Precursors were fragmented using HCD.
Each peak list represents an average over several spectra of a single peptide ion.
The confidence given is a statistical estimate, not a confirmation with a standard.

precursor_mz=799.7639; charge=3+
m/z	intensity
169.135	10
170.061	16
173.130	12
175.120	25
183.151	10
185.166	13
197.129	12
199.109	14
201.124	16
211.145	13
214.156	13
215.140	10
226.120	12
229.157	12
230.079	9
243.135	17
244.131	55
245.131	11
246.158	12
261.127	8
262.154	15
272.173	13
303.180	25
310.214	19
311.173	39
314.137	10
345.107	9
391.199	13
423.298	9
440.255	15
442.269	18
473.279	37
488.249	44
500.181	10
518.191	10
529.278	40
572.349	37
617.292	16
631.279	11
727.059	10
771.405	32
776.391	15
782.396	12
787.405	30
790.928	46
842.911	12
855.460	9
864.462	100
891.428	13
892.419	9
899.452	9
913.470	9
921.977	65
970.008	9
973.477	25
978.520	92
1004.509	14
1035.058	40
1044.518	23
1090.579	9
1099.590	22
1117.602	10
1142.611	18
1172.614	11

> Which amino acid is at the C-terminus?
Arginine, symbol R.

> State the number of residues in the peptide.
20 residues.

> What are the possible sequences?
ISQILDFPLRLNTDLEPEQR
Probability: 0.99

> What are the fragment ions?
ion	m/z
a2	173.13
y1	175.12
int. PL-CO	183.15
b2	201.12
int. PL	211.15
int. LE-CO	215.14
int. LE	243.14
int. FP	245.13
y2	303.18
b3-H2O	311.17
b4	442.27
y4	529.28
y6	771.41
y13^2+	790.93
y14-H2O^2+	855.46
y14^2+	864.46
y15-NH3^2+	913.47
y15^2+	921.98
y16-NH3^2+	970.01
y16^2+	978.52
y17^2+	1035.06
y18-NH3^2+	1090.58
y19^2+	1142.61

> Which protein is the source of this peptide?
Putrescine export system ATP-binding protein SapF (sapF, P0AAH8), residues 107 to 126.

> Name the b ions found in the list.
b2 and b4.

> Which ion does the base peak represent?
Ion: y14^2+. m/z: 864.462. Corresponds to the last 14 residues (FPLRLNTDLEPEQR), charge 2+.